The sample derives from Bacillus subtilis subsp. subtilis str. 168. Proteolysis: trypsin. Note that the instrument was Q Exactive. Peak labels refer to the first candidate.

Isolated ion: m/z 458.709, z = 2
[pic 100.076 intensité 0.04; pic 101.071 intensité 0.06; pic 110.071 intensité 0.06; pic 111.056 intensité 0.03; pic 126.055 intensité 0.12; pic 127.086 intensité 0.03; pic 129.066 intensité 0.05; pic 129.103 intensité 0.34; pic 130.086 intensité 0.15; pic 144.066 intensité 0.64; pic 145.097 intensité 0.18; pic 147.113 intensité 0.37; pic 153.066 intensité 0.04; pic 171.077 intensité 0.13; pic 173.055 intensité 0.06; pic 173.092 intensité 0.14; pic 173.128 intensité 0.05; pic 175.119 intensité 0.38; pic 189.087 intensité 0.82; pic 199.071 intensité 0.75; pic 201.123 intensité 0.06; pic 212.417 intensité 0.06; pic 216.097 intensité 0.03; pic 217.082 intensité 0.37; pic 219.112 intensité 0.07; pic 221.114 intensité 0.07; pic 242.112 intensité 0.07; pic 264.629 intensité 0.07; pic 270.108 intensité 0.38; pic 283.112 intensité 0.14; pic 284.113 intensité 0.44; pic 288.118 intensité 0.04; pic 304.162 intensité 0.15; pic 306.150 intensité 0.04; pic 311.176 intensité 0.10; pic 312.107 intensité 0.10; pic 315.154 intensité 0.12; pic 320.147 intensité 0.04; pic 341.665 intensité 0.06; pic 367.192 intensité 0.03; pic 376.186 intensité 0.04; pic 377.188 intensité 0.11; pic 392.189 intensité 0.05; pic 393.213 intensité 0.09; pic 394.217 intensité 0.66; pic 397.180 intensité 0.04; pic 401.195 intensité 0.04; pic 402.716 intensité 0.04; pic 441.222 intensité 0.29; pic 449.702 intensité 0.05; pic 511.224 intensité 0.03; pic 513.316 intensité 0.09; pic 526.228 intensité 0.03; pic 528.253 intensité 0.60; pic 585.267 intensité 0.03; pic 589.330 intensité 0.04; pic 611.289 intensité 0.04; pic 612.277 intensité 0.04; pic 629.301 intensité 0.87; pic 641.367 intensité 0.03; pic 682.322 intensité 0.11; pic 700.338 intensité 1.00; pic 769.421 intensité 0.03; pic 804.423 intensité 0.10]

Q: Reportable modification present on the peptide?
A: No modifications to list.

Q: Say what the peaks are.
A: 175.119 -> y1 | 304.162 -> y2 | 441.222 -> y3 | 528.253 -> y4 | 264.629 -> y4++ | 629.301 -> y5 | 315.154 -> y5++ | 700.338 -> y6 | 401.195 -> y7++ | 217.082 -> b2 | 288.118 -> b3 | 511.224 -> y4-NH3 | 611.289 -> y5-H2O | 612.277 -> y5-NH3 | 306.150 -> y5-H2O++ | 682.322 -> y6-H2O | 341.665 -> y6-H2O++ | 392.189 -> y7-H2O++ | 199.071 -> b2-H2O | 270.108 -> b3-H2O | 189.087 -> a2 | 449.702 -> precursor-H2O++ | 145.097 -> int(TA-CO) | 173.092 -> int(TA) | 110.071 -> H immonium

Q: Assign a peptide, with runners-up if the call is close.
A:
1. DTATSHER	secure

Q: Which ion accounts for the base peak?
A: Peak m/z 700.338 -> y6: the last 6 residues (ATSHER), charge 1+.

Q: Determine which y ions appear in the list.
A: y1, y2, y3, y4, y5, y6 and y7.